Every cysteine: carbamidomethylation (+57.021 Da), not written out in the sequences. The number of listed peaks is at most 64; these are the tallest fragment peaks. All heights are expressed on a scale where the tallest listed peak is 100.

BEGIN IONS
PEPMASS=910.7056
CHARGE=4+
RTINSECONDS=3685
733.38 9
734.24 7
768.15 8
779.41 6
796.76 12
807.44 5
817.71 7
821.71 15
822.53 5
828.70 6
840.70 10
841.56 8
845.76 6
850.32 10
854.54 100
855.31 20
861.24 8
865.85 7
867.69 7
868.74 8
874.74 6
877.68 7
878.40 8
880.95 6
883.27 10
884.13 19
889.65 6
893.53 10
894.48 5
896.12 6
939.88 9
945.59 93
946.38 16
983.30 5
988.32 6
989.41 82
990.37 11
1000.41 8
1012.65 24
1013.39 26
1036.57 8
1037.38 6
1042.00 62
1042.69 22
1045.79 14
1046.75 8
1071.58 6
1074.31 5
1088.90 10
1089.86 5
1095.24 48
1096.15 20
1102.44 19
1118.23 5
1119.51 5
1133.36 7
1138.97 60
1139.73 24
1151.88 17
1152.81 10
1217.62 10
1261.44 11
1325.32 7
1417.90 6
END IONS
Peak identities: 733.38 (y6), 861.24 (y7 +K), 896.12 (y16²⁺), 988.32 (y18²⁺ +AI), 1045.79 (y19²⁺ +D), 1151.88 (y21²⁺ +VI), 1217.62 (y22²⁺ +M), 945.59 (y26³⁺), 1012.65 (y28³⁺ +AM), 1042.00 (y29³⁺ +S), 1095.24 (y30³⁺ +C), 1138.97 (y31³⁺ +M), 807.44 (b7), 989.41 (b18²⁺), 768.15 (y13²⁺ or y21³⁺), 1088.90 (b21²⁺ or y30-H2O³⁺), 1102.44 (y20²⁺ or b10-H2O)
ID: IIMCSAMGQQSMVIDAIQAGAKDFIVKPFQADR
ID confidence: 99%
Chemical formula: C158H259N43O47S4
Error: -4.1 ppm
Explained intensity: 47%
Cleavages seen: 13 of 32
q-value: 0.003
Source protein: Chemotaxis protein CheY (cheY, P24072)
Neutral mass: 3638.793 Da
Order not fixed by the main ion series: A6-M7, G8-S11, V13-I14, A16-I17, A19-V26, P28-R33

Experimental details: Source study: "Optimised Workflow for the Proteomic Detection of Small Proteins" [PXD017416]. Derived from Bacillus subtilis subsp. subtilis str. 168. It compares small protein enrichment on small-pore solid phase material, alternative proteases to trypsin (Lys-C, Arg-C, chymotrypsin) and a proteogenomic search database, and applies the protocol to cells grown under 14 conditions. Experimental condition: strain: 168 trp+; material: cells (intracellular proteins); extract: Arg-C digest; method: LTQ Orbitrap Elite, CID. The digesting enzyme was trypsin. Fragmentation type: CID. MS2 resolution: low (0.5 m/z tolerance).